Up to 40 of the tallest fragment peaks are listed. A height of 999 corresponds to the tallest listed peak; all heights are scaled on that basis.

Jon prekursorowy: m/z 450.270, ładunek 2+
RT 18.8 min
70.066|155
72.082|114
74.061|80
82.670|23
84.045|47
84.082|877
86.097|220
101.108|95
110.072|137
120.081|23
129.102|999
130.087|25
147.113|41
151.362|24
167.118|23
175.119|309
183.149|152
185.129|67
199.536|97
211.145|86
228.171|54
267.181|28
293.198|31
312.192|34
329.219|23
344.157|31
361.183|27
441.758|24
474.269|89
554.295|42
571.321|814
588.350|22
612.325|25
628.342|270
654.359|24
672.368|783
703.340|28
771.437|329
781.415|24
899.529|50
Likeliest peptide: KVTPLADR (near certain)
Mods: none | Theoretical neutral mass: 898.5236 Da | Matched intensity: 68% | Bond coverage: 6 of 7 | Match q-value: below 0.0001 | Precursor neutral mass: 898.525 Da | Order not fixed by the main ion series: A6-D7
Labelled peaks: y1 at 175.119, y3 at 361.183, y4 at 474.269, y5 at 571.321, y6 at 672.368, y7 at 771.437, b2 at 228.171, b3 at 329.219, y3-NH3 at 344.157, y5-NH3 at 554.295, y6-H2O at 654.359, b2-NH3 at 211.145, b3-NH3 at 312.192, a1 at 101.108, parent-NH3^2+ at 441.758, parent at 899.529, int LA at 185.129, imm. P at 70.066, imm. V at 72.082, imm. T at 74.061, imm. K-NH3 at 84.082, imm. L/I at 86.097

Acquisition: Experimental condition: organism: Treponema phagedenis; material: cell pellet. The peptides result from digestion with trypsin. The instrument used was Q Exactive.